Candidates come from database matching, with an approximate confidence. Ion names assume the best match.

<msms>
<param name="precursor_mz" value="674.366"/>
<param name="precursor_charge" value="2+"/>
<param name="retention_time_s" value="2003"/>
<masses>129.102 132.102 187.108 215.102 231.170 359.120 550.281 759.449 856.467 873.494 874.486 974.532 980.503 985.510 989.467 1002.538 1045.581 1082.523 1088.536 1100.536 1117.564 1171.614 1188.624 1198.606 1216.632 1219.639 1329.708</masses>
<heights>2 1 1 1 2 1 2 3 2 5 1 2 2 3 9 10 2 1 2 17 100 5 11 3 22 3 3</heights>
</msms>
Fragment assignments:
y1+: 132.102
y2+: 231.170
y10+: 1219.639
b6+: 759.449
b7+: 873.494
b8+: 1002.538
b9+: 1117.564
b10+: 1216.632
b7-NH3+: 856.467
b8-NH3+: 985.510
b9-NH3+: 1100.536
b9-H2O++: 550.281
internal DV-CO: 187.108
internal DV: 215.102
internal NED: 359.120
Candidates, best first:
1. KPRITYNEDVL, 0.99
PTMs: none
Elemental formula: C60H98N16O19
Matched intensity: 80%
Organism: Homo sapiens
Precursor neutral mass: 1346.717 Da
Residues the ladder does not order: P2-Y6

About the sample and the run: The sample is from Homo sapiens. Conditions of this sample: strain: C1R.B*07:02; material: B-lymphoblastoid cells; genotype: transfected with HLA-B*07:02; treatment: uninfected; extract: HLA class I peptides immunopurified with W6/32 antibody; fraction: pool 6. No enzymatic digestion preceded the measurement of these peptides. Spectra were acquired on Q Exactive.